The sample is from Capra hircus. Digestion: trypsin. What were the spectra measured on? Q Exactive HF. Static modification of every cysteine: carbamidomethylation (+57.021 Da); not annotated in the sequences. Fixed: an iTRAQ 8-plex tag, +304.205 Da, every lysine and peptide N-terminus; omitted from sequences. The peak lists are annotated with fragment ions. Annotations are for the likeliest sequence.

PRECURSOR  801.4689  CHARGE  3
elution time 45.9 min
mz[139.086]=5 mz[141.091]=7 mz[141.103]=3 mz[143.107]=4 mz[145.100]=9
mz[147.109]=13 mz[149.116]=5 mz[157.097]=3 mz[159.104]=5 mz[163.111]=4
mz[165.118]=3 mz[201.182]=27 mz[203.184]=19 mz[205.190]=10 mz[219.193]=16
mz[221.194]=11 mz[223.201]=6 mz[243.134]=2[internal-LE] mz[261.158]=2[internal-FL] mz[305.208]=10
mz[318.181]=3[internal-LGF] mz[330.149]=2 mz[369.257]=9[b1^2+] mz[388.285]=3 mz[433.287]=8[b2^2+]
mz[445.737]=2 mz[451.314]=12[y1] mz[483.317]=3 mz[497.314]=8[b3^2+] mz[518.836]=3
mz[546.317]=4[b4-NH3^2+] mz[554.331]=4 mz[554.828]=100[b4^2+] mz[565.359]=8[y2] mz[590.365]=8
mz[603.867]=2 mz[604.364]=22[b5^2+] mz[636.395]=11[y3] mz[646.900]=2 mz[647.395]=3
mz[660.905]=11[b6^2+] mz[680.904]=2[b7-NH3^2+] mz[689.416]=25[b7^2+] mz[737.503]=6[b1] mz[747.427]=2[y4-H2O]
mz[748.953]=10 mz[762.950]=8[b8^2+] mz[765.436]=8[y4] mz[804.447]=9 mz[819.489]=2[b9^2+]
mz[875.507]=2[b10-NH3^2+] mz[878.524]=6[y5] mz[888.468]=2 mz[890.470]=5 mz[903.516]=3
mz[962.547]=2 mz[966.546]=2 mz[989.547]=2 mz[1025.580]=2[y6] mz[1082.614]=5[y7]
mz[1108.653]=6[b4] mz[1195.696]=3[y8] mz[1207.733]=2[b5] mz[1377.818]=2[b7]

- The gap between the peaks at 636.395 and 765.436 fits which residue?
  They sit 129.041 apart, and that matches glutamate (E) (residue mass 129.043).

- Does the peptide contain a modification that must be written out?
  Nope.

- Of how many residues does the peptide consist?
  Peptide length = 13 residues.

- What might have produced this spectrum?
  KQQDVLGFLEANK
Confidence: good, 90%
Other candidates: -

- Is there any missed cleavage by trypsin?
  The sequence shows 1: after K1.

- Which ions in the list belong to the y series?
  y1, y2, y3, y4, y5, y6, y7 and y8.

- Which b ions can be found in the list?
  b1, b2, b3, b4, b5, b6, b7, b8 and b9.

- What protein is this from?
  SH3 domain-binding glutamic acid-rich-like protein (SH3BGRL, A0A452E7R7), residues 19 to 31.